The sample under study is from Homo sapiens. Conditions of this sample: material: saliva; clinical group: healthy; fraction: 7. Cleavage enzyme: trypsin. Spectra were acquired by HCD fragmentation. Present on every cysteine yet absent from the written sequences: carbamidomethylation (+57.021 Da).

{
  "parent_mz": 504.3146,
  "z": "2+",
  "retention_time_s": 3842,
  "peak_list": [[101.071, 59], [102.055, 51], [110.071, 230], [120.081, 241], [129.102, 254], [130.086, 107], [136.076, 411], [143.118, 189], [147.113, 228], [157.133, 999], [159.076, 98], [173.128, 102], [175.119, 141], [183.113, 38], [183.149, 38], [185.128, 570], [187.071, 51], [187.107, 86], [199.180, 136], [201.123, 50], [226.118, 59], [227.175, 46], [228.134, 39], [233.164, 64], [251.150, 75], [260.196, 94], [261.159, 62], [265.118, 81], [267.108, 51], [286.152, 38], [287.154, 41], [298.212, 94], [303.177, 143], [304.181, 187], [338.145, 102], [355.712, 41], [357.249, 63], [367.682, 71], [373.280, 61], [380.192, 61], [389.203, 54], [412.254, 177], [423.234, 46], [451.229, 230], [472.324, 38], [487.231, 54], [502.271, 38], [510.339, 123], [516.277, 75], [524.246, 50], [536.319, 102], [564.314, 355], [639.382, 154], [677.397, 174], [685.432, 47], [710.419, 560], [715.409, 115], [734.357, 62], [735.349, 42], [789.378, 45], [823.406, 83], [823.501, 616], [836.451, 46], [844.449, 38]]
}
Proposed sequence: ALLAEHLLK (99%)
Modified residues: none; Chemical formula: C47H82N12O12; Calculated mass: 1006.6175 Da; Cleavages seen: 7 of 8; Source protein: Glycolipid transfer protein (GLTP, Q9NZD2); Protein's organism: Homo sapiens; Stretches of unproven order: A1-L2
Labelled peaks: [(102.055, "immonium E"), (110.071, "immonium H"), (129.102, "y1-H2O"), (130.086, "y1-NH3"), (147.113, "y1"), (157.133, "a2"), (185.128, "b2"), (199.180, "internal LL-CO"), (227.175, "internal LL"), (251.150, "internal HL"), (260.196, "y2"), (267.108, "internal EH"), (298.212, "b3"), (338.145, "internal AEH"), (355.712, "y6^2"), (373.280, "y3"), (380.192, "internal EHL"), (412.254, "y7^2"), (451.229, "internal LAEH"), (510.339, "y4"), (639.382, "y5"), (710.419, "y6"), (823.501, "y7")]